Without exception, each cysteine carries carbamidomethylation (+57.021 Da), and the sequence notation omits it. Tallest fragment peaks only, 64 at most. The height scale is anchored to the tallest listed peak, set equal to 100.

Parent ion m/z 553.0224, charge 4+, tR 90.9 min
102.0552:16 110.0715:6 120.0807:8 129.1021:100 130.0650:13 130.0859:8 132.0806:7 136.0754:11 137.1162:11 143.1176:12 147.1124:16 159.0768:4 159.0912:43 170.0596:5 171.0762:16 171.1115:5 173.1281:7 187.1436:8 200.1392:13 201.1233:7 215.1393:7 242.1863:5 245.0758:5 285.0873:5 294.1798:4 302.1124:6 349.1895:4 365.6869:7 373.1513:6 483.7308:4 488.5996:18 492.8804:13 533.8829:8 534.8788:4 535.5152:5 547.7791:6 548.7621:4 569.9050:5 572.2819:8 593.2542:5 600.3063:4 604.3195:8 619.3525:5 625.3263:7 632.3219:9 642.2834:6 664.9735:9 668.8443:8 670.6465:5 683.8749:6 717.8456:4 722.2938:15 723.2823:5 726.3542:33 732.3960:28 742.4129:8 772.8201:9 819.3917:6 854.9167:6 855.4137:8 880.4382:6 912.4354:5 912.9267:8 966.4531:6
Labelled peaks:
ion	m/z
y_1	147.1124
y_3	349.1895
y_5	593.2542
y_9	966.4531
y_9++	483.7308
y_10++	547.7791
y_11++	604.3195
y_12++	668.8443
y_13++	726.3542
y_14++	819.3917
y_15++	854.9167
y_17+++	670.6465
b_2	200.1392
b_5	572.2819
y_1-H2O	129.1021
y_1-NH3	130.0859
y_13-NH3++	717.8456
precursor-NH3++++	548.7621
internal WDA	373.1513
immonium E	102.0552
immonium W	159.0912
y_15++ 13C	855.4137
Match: AKWDAWN[Deamidated]ELKGTSKEDAMK, 99%
Share of listed intensity explained: 48%
Protein match: Acyl-CoA-binding protein (DBI, P07108)
Observed mass: 2208.060 Da
Order not fixed by the main ion series: A1-K2, W3-D4, G11-K14, E15-D16, A17-M18

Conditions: The sample material stems from Homo sapiens. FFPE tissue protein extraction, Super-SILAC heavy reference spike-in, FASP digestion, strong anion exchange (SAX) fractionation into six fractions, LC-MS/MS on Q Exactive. The sample: material: prostate tissue (FFPE radical prostatectomy); extract: whole cell protein extract, SAX fractionated; method: Super-SILAC spike-in reference, Q Exactive. The protein sample was treated with trypsin for digestion. Peptides were fragmented with HCD.